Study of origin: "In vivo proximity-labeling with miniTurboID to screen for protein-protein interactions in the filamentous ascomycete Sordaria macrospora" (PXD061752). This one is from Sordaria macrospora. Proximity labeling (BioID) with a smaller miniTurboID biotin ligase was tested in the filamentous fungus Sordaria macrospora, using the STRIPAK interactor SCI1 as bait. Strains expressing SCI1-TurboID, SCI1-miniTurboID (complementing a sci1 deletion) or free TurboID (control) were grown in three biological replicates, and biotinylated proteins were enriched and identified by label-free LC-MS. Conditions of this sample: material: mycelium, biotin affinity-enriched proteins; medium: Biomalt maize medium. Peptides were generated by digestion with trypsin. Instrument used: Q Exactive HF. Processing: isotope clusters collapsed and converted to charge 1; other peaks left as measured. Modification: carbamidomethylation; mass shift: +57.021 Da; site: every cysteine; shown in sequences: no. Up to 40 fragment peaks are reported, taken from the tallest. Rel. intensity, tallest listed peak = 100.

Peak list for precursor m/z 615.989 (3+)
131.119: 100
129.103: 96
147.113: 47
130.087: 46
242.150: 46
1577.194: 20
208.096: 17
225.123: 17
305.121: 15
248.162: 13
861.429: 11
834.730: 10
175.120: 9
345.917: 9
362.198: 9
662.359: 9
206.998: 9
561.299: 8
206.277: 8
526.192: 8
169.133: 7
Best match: LQNIRPVSM(ox)ETAQNTK - 90%
Modifications: oxidation on M9; Monoisotopic mass: 1844.9414 Da; Matched intensity: 55%; Bonds covered: 5 of 15; Protein's organism: Sordaria macrospora; Neutral mass: 1844.945 Da; Order not shown by the fragments: L1-Q2, N3-T11, A12-Q13
Labelled peaks: 147.113 y1; 248.162 y2; 362.198 y3; 561.299 y5; 242.150 b2; 129.103 y1-18; 130.087 y1-17; 225.123 b2-17